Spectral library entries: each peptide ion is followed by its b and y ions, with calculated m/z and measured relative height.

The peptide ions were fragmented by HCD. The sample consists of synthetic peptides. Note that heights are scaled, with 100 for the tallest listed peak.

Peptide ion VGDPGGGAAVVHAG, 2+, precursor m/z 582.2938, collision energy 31
147.076	1	y2
157.097	3	b2
272.124	14	b3
284.135	11	y3
369.177	2	b4
383.204	6	y4
426.198	3	b5
446.735	100	y11²⁺
482.272	4	y5
483.220	2	b6
504.249	11	y12²⁺
509.259	2	b12²⁺
540.241	1	b7
544.778	1	b13²⁺
553.309	4	y6
624.346	2	y7
681.368	5	y8
738.389	8	y9
781.384	1	b10
795.411	17	y10
880.452	1	b11
892.464	17	y11
1007.490	1	y12
1064.512	3	y13

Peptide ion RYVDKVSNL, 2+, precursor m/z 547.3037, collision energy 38
132.102	4	y1
246.145	8	y2
320.172	4	b2
331.685	1	b5²⁺
333.177	3	y3
381.219	14	b6²⁺
419.240	14	b3
424.735	14	b7²⁺
481.756	4	b8²⁺
534.267	100	b4
662.362	58	b5
761.430	17	b6
848.462	9	b7
962.505	2	b8

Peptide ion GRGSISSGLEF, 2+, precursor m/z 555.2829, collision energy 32
166.086	55	y1
214.130	1	b2
295.129	5	y2
351.680	4	b8²⁺
358.183	1	b4
408.213	2	y3
471.267	10	b5
558.299	9	b6
645.331	9	b7
702.353	100	b8
815.437	81	b9
944.480	55	b10

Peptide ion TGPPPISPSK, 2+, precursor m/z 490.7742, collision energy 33
147.113	4	y1
159.076	7	b2
234.145	2	y2
256.129	7	b3
314.687	9	y6²⁺
331.198	9	y3
353.182	2	b4
363.213	53	y7²⁺
411.740	100	y8²⁺
418.230	8	y4
440.250	2	y9²⁺
531.314	2	y5
628.366	35	y6
725.419	76	y7
822.472	11	y8
879.493	2	y9

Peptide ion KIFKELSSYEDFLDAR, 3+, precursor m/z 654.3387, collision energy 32
175.119	12	y1
242.186	6	b2
246.156	100	y2
311.171	4	y5²⁺
361.183	35	y3
380.242	2	b6²⁺
389.255	9	b3
423.758	2	b7²⁺
433.206	1	y7²⁺
467.274	3	b8²⁺
474.267	39	y4
514.738	2	y8²⁺
548.805	2	b9²⁺
613.327	4	b10²⁺
621.336	45	y5
646.392	4	b5
670.840	13	b11²⁺
736.362	66	y6
744.374	2	b12²⁺
759.476	5	b6
786.881	4	y13²⁺
846.508	5	b7
858.430	1	b14²⁺
860.415	6	y14²⁺
865.405	43	y7
916.957	3	y15²⁺
933.540	7	b8
1028.468	11	y8
1096.604	4	b9
1115.500	7	y9
1202.532	7	y10
1225.646	1	b10
1315.616	3	y11
1340.673	3	b11
1444.659	3	y12

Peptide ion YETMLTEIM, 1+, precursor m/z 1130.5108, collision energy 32
263.142	11	y2
293.113	61	b2
394.161	100	b3
525.201	9	b4
638.285	11	b5
739.333	8	b6
868.376	9	b7

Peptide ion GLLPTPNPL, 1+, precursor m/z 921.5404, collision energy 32
171.113	9	b2
229.155	100	y2
284.197	8	b3
343.198	6	y3
440.250	76	y4
541.298	8	y5
638.351	46	y6
693.393	6	b7
751.435	13	y7

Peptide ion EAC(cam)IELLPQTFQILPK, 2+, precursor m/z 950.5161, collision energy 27
244.166	11	y2
357.250	4	y3
361.118	13	b3
474.202	4	b4
536.313	1	y9²⁺
603.244	6	b5
716.328	13	b6
829.412	13	b7
1071.620	100	y9
1184.704	19	y10
1297.788	9	y11
1426.830	15	y12
1539.915	3	y13
1543.782	1	b13

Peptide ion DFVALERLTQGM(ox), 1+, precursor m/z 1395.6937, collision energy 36
263.103	27	b2
362.171	47	b3
433.208	100	b4
546.292	55	b5
565.265	4	y5
675.335	37	b6
721.366	29	y6
831.436	67	b7
944.520	18	b8
1045.568	14	b9
1173.626	18	b10
1230.648	35	b11
1280.667	35	y11

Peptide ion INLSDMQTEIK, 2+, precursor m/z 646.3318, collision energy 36
147.113	15	y1
228.134	100	b2
260.197	18	y2
341.218	5	b3
389.239	8	y3
428.250	1	b4
490.287	24	y4
618.346	9	y5
749.386	21	y6
864.413	23	y7
951.445	52	y8
1064.529	26	y9
1178.572	13	y10

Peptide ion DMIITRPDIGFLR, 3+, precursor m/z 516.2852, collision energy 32
175.119	6	y1
247.075	23	b2
360.159	4	b3
487.283	3	y8²⁺
492.293	2	y4
537.806	37	y9²⁺
594.348	100	y10²⁺
605.377	12	y5
650.890	94	y11²⁺
716.411	1	y12²⁺
817.457	9	y7

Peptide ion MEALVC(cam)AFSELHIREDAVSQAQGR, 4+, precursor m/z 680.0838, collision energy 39
175.119	32	y1
232.140	9	y2
261.090	100	b2
332.127	66	b3
360.199	8	y3
431.236	19	y4
445.212	5	b4
544.280	3	b5
559.295	9	y5
608.805	14	y11²⁺
646.327	29	y6
648.329	4	y17³⁺
665.347	16	y12²⁺
720.347	3	b19³⁺
733.877	25	y13²⁺
745.395	10	y7
790.419	43	y14²⁺
816.432	50	y8
854.940	14	y15²⁺
898.456	54	y16²⁺
931.459	10	y9
971.990	54	y17²⁺
1007.509	48	y18²⁺
1060.502	12	y10
1080.017	5	b19²⁺
1087.524	47	y19²⁺
1137.058	11	y20²⁺

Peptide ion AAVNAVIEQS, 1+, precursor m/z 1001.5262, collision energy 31
143.081	3	b2
234.108	12	y2
242.150	9	b3
356.193	43	b4
363.151	5	y3
427.230	100	b5
476.235	5	y4
526.298	43	b6
639.382	9	b7
768.425	6	b8

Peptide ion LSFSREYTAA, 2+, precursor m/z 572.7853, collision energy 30
161.092	80	y2
201.123	62	b2
262.140	11	y3
360.687	3	b6²⁺
425.203	3	y4
442.219	4	b7²⁺
472.727	4	y8²⁺
492.743	12	b8²⁺
528.261	7	b9²⁺
591.325	10	b5
710.347	10	y6
720.367	24	b6
797.379	38	y7
883.431	71	b7
944.447	100	y8
984.479	73	b8
1031.479	77	y9
1055.516	15	b9